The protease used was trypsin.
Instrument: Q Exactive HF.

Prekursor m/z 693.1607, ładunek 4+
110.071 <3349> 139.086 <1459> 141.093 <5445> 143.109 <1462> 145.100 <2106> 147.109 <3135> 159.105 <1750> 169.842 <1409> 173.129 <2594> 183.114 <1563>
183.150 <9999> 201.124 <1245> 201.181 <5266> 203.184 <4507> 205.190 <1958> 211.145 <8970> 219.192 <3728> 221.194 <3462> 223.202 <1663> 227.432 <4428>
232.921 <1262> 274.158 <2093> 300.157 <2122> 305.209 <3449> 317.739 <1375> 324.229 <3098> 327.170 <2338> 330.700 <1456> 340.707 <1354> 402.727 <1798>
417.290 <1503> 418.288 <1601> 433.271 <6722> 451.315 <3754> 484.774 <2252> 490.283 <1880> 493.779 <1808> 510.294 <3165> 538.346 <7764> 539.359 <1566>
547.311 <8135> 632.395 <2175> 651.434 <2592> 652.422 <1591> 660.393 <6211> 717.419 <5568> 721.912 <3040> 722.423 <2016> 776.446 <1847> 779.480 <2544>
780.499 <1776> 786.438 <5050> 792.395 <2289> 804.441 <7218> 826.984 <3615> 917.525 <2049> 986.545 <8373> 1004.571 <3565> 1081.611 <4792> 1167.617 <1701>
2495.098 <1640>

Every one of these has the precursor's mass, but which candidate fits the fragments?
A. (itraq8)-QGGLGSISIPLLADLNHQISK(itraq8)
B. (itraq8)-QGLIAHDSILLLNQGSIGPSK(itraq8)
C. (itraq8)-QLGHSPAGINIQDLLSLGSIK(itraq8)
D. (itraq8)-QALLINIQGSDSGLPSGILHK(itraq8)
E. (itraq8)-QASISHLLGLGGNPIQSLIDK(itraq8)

A, sequence (itraq8)-QGGLGSISIPLLADLNHQISK(itraq8). Ion types: b and y; matched: 14 for A, 4 for B, 3 for C, 3 for D and 3 for E.

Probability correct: 90%
Explained peaks:
y1: 451.315
y2: 538.346
y3: 651.434
y4: 779.480
y10++: 721.912
y12++: 826.984
b1: 433.271
b2: 490.283
b3: 547.311
b4: 660.393
b5: 717.419
b6: 804.441
b7: 917.525
b8: 1004.571
b6-H2O: 786.438
b8-H2O: 986.545
a4: 632.395
a6: 776.446
internal SI-CO: 173.129
internal IP-CO: 183.150
internal SI: 201.124
internal IP: 211.145
internal IPL: 324.229
immonium H: 110.071
tag ion: 305.209